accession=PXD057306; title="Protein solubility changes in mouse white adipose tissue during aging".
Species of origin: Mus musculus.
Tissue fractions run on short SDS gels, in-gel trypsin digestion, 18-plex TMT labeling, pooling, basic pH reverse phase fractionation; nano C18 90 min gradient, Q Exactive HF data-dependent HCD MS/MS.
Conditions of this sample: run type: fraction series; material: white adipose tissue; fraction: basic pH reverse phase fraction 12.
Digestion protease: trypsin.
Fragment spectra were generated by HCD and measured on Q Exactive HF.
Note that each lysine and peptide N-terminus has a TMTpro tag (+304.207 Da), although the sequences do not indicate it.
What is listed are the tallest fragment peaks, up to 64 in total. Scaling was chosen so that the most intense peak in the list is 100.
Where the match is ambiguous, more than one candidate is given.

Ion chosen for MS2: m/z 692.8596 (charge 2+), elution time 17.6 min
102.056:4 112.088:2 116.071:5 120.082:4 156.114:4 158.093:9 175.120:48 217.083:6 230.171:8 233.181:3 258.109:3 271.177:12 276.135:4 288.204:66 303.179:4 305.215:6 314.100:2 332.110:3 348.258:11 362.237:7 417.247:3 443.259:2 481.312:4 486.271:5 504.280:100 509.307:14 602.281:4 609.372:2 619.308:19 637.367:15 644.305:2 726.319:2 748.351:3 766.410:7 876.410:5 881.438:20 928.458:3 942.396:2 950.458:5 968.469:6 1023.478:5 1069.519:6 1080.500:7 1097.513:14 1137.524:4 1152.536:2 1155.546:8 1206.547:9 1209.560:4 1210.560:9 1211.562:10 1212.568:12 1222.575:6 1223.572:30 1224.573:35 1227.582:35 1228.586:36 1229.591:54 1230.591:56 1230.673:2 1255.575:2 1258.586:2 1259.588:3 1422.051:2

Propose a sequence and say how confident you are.
GFQEDSEIR
Conf.: firm

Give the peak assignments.
y1 at 175.120; y2 at 288.204; y3 at 417.247; y4 at 504.280; y5 at 619.308; y6 at 748.351; y7 at 876.410; y8 at 1023.478; b1 at 362.237; b2 at 509.307; b3 at 637.367; b4 at 766.410; b5 at 881.438; b6 at 968.469; b7 at 1097.513; y1-NH3 at 158.093; y2-NH3 at 271.177; y4-H2O at 486.271; y5-NH3 at 602.281; b6-H2O at 950.458; a2 at 481.312; a3 at 609.372; a7 at 1069.519; int(SE) at 217.083; int(QE) at 258.109; int(FQ) at 276.135; int(EDS-H2O) at 314.100; int(EDS) at 332.110; imm. E at 102.056; imm. R-NH3 at 112.088; imm. F at 120.082; intact tag at 305.215

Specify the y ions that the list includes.
y1, y2, y3, y4, y5, y6, y7 and y8.

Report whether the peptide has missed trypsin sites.
None were missed.

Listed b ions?
b1, b2, b3, b4, b5, b6 and b7.